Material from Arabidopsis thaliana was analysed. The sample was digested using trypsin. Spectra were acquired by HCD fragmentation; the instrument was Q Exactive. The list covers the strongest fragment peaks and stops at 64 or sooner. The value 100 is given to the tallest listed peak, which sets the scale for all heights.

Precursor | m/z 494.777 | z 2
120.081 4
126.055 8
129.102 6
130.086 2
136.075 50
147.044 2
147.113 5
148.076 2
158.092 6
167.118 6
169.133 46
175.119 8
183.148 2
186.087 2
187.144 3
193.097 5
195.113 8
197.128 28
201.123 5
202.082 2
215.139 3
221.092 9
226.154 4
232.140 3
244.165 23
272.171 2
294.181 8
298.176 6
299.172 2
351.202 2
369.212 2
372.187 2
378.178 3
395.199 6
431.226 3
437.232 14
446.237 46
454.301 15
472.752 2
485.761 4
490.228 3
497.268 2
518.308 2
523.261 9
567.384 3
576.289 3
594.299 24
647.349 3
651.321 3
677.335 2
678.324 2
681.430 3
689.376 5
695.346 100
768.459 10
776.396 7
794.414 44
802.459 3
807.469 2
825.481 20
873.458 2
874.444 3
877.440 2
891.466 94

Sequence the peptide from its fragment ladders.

For precursor m/z 494.777 and charge 2+: neutral mass 987.539 Da.

y series, read from the C-terminus, beginning at water plus a proton (19.018):
y1 147.113: +128.095 = K
y2 244.165: +97.052 = P
y4 454.301: +210.136 = a gap, perhaps L/I + P
y5 567.384: +113.083 = L/I
y6 681.430: +114.046 = N
y7 768.459: +87.029 = S
y8 825.481: +57.022 = G
Remaining mass between the last y ion and MH+: 163.07 = Y

Combined: YGSNL[210.136]PK. These steps give only the mass of each gap. L = Leu or Ile.

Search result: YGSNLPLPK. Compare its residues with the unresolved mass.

The gap of 210.136 is PL, calculated 210.137.
The peptide's calculated mass is 987.539 Da.

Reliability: confident
What each peak is:
* 136.08 = Y immonium
* 244.17 = y2
* 825.48 = y8
* 454.30 = y4
* 768.46 = y7
* 221.09 = b2
* 129.10 = y1-H2O
* 193.10 = a2
* 147.11 = y1
* 226.15 = y2-H2O
* 681.43 = y6
* 567.38 = y5
* 807.47 = y8-H2O
* 372.19 = int. GSNL
* 130.09 = y1-NH3